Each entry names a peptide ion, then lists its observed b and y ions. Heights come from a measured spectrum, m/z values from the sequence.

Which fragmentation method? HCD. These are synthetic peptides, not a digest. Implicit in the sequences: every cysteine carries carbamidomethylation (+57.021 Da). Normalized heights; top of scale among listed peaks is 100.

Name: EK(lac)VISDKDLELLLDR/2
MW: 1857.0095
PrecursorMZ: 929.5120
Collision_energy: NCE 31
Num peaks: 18
175.119 19 y1
330.166 25 b2
403.230 65 y3
429.234 4 b3
494.253 4 b8(2+)
516.314 69 y4
542.318 3 b4
615.340 2 y10(2+)
629.350 1 b5
758.441 84 y6
842.456 6 b14(2+)
871.525 100 y7
872.472 1 b7
987.499 10 b8
1100.583 7 b9
1229.626 1 b10
1342.710 5 b11
1455.794 1 b12

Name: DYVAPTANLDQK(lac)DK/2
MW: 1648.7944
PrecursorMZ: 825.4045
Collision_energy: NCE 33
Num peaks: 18
147.113 4 y1
262.140 4 y2
279.098 100 b2
378.166 49 b3
449.203 6 b4
462.256 8 y3
590.314 17 y4
601.307 25 y10(2+)
636.825 5 y11(2+)
647.304 4 b6
705.341 20 y5
818.425 11 y6
932.468 17 y7
1003.505 18 y8
1104.553 16 y9
1201.606 76 y10
1272.643 22 y11
1371.711 2 y12

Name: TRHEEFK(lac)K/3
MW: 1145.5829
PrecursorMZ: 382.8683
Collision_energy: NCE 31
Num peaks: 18
147.113 69 y1
198.111 77 b3(2+)
247.652 9 y3(2+)
258.156 65 b2
262.632 60 b4(2+)
327.154 59 b5(2+)
347.229 100 y2
376.695 1 y5(2+)
395.215 80 b3
400.688 9 b6(2+)
445.224 27 y6(2+)
494.297 82 y3
500.746 8 b7(2+)
524.258 31 b4
623.340 36 y4
653.300 20 b5
752.383 11 y5
800.369 6 b6

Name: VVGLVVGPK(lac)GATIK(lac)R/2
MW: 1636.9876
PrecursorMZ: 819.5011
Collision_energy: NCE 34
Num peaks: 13
175.119 68 y1
199.144 18 b2
256.166 30 b3
369.250 42 b4
468.318 11 b5
507.801 9 y8(2+)
536.311 6 y9(2+)
717.425 14 y6
1014.594 39 y8
1071.616 100 y9
1170.684 56 y10
1269.753 17 y11
1439.858 6 y13

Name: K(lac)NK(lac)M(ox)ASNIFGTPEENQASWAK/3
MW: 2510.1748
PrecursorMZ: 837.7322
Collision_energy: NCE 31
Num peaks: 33
147.113 30 y1
218.150 31 y2
315.166 31 b2
331.663 14 b4(2+)
367.181 12 b5(2+)
404.229 21 y3
410.697 11 b6(2+)
467.719 5 b7(2+)
491.261 45 y4
515.282 17 b3
524.261 54 b8(2+)
562.298 16 y5
580.273 83 y10(2+)
597.795 5 b9(2+)
630.796 2 y11(2+)
662.318 24 b4
676.829 5 b11(2+)
725.356 17 b12(2+)
733.355 35 b5
804.400 26 y7
820.387 24 b6
911.420 7 b15(2+)
933.442 20 y8
934.430 85 b7
1047.514 31 b8
1062.485 22 y9
1147.523 4 b19(2+)
1159.538 100 y10
1194.582 9 b9
1251.604 1 b10
1260.585 9 y11
1317.607 65 y12
1464.675 16 y13

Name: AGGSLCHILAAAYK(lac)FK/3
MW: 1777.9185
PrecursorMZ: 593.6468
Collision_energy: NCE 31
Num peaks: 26
129.066 98 b2
147.113 100 y1
186.087 35 b3
273.119 16 b4
294.181 67 y2
329.184 27 y4(2+)
364.703 9 y5(2+)
386.203 8 b5
435.740 5 y7(2+)
455.234 1 b9(2+)
494.297 37 y3
526.271 4 b11(2+)
617.353 11 y10(2+)
657.361 60 y4
728.398 87 y5
796.377 7 b8
799.435 84 y6
816.914 4 b15(2+)
825.937 13 y14(2+)
854.448 21 y15(2+)
870.472 83 y7
909.461 6 b9
983.556 48 y8
1051.535 1 b11
1096.640 5 y9
1233.699 9 y10

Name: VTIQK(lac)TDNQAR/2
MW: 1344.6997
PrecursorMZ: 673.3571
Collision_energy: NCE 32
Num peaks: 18
175.119 37 y1
201.123 63 b2
246.156 11 y2
372.219 4 b6(2+)
374.215 10 y3
442.266 11 b4
488.258 25 y4
516.757 15 y8(2+)
573.299 7 y9(2+)
586.301 3 b10(2+)
603.284 34 y5
623.823 7 y10(2+)
642.382 4 b5
704.332 89 y6
904.448 100 y7
1032.507 64 y8
1145.591 28 y9
1246.639 15 y10

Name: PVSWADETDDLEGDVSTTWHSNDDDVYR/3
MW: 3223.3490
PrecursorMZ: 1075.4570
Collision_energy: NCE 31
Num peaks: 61
175.119 24 y1
197.128 98 b2
284.160 100 b3
338.182 11 y2
437.251 37 y3
470.240 26 b4
492.207 1 y8(2+)
541.277 23 b5
552.278 22 y4
560.736 24 y9(2+)
653.776 8 y10(2+)
656.304 28 b6
667.305 21 y5
704.300 7 y11(2+)
754.824 4 y12(2+)
782.332 5 y6
785.346 11 b7
798.340 16 y13(2+)
847.874 18 y14(2+)
886.394 4 b8
896.374 13 y7
905.387 4 y15(2+)
933.898 26 y16(2+)
983.406 49 y8
998.419 16 y17(2+)
1001.421 5 b9
1054.961 17 y18(2+)
1112.475 20 y19(2+)
1116.448 7 b10
1120.465 37 y9
1121.482 21 b20(2+)
1164.998 1 b21(2+)
1169.988 14 y20(2+)
1220.512 27 y21(2+)
1222.020 11 b22(2+)
1229.532 3 b11
1279.533 1 b23(2+)
1285.033 15 y22(2+)
1306.545 18 y10
1337.047 1 b24(2+)
1342.547 40 y23(2+)
1358.575 6 b12
1378.066 30 y24(2+)
1394.560 2 b25(2+)
1407.592 8 y11
1415.596 1 b13
1444.094 1 b26(2+)
1471.105 15 y25(2+)
1508.640 4 y12
1514.621 41 y26(2+)
1530.623 4 b14
1564.155 2 y27(2+)
1595.672 13 y13
1629.692 1 b15
1694.740 5 y14
1716.724 1 b16
1809.767 1 y15
1817.771 1 b17
1866.789 3 y16
1918.819 1 b18
1995.832 1 y17

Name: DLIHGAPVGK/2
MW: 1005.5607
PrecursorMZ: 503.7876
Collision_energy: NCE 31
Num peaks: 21
147.113 38 y1
204.134 50 y2
229.118 50 b2
303.203 6 y3
333.190 100 y7(2+)
342.202 3 b3
352.690 8 b7(2+)
389.732 30 y8(2+)
400.255 47 y4
446.274 6 y9(2+)
471.293 7 y5
479.261 10 b4
528.314 51 y6
536.283 17 b5
607.320 51 b6
665.373 71 y7
704.373 2 b7
778.457 20 y8
803.441 17 b8
860.462 10 b9
891.541 1 y9

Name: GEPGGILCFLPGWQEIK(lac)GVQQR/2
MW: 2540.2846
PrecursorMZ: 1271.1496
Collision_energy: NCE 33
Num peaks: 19
175.119 8 y1
284.124 1 b3
303.178 3 y2
398.167 5 b5
431.236 7 y3
511.251 6 b6
530.305 2 y4
587.326 14 y5
624.335 4 b7
749.394 2 y12(2+)
787.442 11 y6
900.526 8 y7
1029.569 6 y8
1157.627 9 y9
1343.707 3 y10
1400.728 7 y11
1497.781 100 y12
1610.865 13 y13
1757.933 8 y14